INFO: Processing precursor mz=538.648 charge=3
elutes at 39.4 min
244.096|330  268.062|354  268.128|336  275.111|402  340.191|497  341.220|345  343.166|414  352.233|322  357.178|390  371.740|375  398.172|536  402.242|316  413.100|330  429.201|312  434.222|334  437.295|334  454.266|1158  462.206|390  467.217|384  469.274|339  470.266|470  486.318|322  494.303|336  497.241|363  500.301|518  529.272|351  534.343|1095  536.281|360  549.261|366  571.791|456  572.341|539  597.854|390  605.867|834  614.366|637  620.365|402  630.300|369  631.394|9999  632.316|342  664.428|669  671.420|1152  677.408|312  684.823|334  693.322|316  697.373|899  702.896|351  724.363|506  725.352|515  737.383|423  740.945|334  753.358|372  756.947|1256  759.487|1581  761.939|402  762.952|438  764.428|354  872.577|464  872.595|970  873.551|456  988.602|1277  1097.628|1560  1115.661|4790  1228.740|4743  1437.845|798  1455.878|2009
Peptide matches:
- TGNILQDLKPFLVR - 99%
Calculated monoisotopic mass: 1612.9301 Da | Species: Mus musculus | Residues whose order the peaks leave open: F11-R14
Assignments: internal QD at 244.096 | internal NIL at 341.220 | internal LQD at 357.178 | y(6)-NH3 2+ at 371.740 | internal DLKP at 454.266 | internal ILQD at 470.266 | y(8) 2+ at 494.303 | y(4) at 534.343 | y(10)-H2O 2+ at 605.867 | y(5)-NH3 at 614.366 | y(5) at 631.394 | y(11) 2+ at 671.420 | b(7)-H2O at 724.363 | b(7)-NH3 at 725.352 | y(13) 2+ at 756.947 | y(6) at 759.487 | y(7) at 872.577 | y(9) at 1115.661 | y(10) at 1228.740 | y(12)-H2O at 1437.845 | y(12) at 1455.878

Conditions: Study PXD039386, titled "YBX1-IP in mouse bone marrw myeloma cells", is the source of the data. Sample from Mus musculus. Sample details: material: bone marrow myeloma cells; treatment: immunoprecipitation with anti-YBX1 antibody; extract: YBX1 immunoprecipitate, in-gel trypsin digest. The peptides come from proteins digested with trypsin. Setup: Q Exactive HF, CID.